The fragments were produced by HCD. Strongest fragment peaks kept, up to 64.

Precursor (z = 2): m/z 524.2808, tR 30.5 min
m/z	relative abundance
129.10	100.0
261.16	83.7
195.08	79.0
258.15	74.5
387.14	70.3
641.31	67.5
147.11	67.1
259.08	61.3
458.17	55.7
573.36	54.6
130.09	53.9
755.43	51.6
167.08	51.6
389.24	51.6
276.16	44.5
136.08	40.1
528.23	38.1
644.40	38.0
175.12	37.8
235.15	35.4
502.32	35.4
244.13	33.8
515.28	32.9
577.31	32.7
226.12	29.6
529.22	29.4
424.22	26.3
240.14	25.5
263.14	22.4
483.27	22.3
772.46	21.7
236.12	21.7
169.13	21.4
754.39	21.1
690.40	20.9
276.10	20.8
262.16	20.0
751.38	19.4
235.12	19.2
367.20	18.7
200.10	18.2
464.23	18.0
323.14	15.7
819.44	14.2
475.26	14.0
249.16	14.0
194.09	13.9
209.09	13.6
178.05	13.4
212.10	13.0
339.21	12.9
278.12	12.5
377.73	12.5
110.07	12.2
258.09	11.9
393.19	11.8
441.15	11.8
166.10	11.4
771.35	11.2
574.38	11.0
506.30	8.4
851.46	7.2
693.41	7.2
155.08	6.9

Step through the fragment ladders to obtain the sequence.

Precursor m/z 524.2808 at 2+ works out to 1046.547 Da neutral mass.

y ions, from the C-terminus, starting at water plus a proton (19.018):
y1 147.11: +128.09 = K
y2 276.16: +129.05 = E
y3 389.24: +113.08 = L/I
y4 502.32: +113.08 = L/I
y5 573.36: +71.04 = A
y6 644.40: +71.04 = A
y7 772.46: +128.06 = Q
From the final y ion to the full peptide (MH+): 275.09 = a gap consistent with M(+15.99) + Q

Result: <275.09>QAALLEK, incomplete where a mass is shown. Mass does not tell L from I, so L stands for either.

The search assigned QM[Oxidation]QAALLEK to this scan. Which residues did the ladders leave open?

QM[Oxidation] accounts for the 275.09 gap (calc. 275.094).
Its calculated mass is 1046.543 Da, and the precursor gives 1046.547.

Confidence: firm, 99%
Assigned peaks: 129.10: y1-H2O, 130.09: y1-NH3, 147.11: y1, 200.10: internal-QA, 212.10: b2-CH4SO, 258.09: b2-H2O, 258.15: y2-H2O, 259.08: b2-NH3, 276.10: b2, 276.16: y2, 377.73: y7-H2O^2+, 387.14: b3-NH3, 389.24: y3, 458.17: b4-NH3, 502.32: y4, 515.28: prec-H2O^2+, 528.23: b5-H2O, 529.22: b5-NH3, 573.36: y5, 641.31: b6-H2O, 644.40: y6, 754.39: b7-H2O, 755.43: y7-NH3, 772.46: y7